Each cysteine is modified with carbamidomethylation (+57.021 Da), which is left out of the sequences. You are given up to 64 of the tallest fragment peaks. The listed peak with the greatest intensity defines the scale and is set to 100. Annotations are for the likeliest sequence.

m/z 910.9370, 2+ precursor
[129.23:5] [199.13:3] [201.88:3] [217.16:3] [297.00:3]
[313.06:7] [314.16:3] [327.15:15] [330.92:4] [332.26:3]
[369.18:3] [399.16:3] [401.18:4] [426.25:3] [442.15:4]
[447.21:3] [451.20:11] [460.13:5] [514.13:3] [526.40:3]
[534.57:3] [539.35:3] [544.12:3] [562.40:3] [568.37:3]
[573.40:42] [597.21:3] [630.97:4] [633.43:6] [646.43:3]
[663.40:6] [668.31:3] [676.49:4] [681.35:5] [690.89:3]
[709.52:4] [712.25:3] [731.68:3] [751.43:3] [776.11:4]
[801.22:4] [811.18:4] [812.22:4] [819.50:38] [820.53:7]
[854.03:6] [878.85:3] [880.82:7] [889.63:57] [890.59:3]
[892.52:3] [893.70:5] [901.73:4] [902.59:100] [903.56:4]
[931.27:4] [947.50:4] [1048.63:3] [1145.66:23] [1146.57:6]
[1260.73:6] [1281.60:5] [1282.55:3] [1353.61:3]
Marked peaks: {"y_3+": 451.20, "y_7+": 819.50, "y_8+": 947.50, "y_9+": 1048.63, "y_10+": 1145.66, "y_10++": 573.40, "y_11+": 1260.73, "y_11++": 630.97, "y_12++": 681.35, "y_15++": 854.03, "b_4+": 460.13, "b_3-H2O+": 313.06, "b_4-H2O+": 442.15, "b_13-NH3+": 1353.61, "y_7+ isotope": 820.53, "y_10+ isotope": 1146.57}
Shortlist: {"[+43.0058]-ASEETDPTKPGVDIYR": "80%"}

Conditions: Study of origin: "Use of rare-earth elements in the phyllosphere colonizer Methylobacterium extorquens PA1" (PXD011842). Source organism: Methylorubrum extorquens PA1. The sample: strain: PA1; material: bacterial cells. Peptides were produced with trypsin as the protease. Fragmentation was carried out by HCD, with Orbitrap Fusion as the instrument. Expect fragment mass errors of up to 0.5 m/z.